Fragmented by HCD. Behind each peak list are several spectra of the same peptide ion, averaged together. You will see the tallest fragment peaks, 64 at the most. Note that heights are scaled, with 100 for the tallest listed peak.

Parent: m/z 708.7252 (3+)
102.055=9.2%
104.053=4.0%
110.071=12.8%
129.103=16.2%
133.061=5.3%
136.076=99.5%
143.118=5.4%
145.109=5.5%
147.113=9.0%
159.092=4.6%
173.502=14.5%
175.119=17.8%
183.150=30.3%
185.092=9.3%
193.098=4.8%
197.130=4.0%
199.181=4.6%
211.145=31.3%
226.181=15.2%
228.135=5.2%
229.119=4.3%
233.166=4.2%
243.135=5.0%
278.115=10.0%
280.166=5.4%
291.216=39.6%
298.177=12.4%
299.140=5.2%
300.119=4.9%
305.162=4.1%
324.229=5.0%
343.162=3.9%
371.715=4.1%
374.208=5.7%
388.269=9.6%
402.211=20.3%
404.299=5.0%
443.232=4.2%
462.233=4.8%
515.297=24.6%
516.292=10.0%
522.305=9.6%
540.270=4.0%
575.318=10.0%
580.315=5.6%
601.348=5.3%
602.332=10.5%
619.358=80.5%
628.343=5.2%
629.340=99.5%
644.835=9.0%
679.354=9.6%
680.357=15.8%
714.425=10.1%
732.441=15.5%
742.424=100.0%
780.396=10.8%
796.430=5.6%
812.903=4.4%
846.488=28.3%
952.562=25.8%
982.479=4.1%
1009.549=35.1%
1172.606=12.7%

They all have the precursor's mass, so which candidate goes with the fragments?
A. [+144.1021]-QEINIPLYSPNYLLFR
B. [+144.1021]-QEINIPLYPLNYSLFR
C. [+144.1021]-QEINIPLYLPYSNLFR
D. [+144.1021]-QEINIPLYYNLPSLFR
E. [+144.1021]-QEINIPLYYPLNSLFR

Option D.

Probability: 99%
Peak annotations: 742.424 -> b5, 136.076 -> imm Y, 629.340 -> b4, 619.358 -> y5, 1009.549 -> y8, 211.145 -> internal IP, 183.150 -> internal IP-CO, 846.488 -> y7, 952.562 -> b7, 515.297 -> b3, 402.211 -> b2, 175.119 -> y1, 732.441 -> y6, 1172.606 -> y9, 298.177 -> internal LPS, 602.332 -> y5-NH3, 714.425 -> y6-H2O, 516.292 -> b3 M+1, 278.115 -> internal YN, 522.305 -> y4, 185.092 -> internal PS, 102.055 -> imm E, 374.208 -> internal PLY, 796.430 -> y13-H2O++, 145.109 -> intact tag, 280.166 -> internal LPS-H2O, 601.348 -> y5-H2O, 228.135 -> internal IN, 324.229 -> internal IPL, 243.135 -> internal EI, 305.162 -> y2-NH3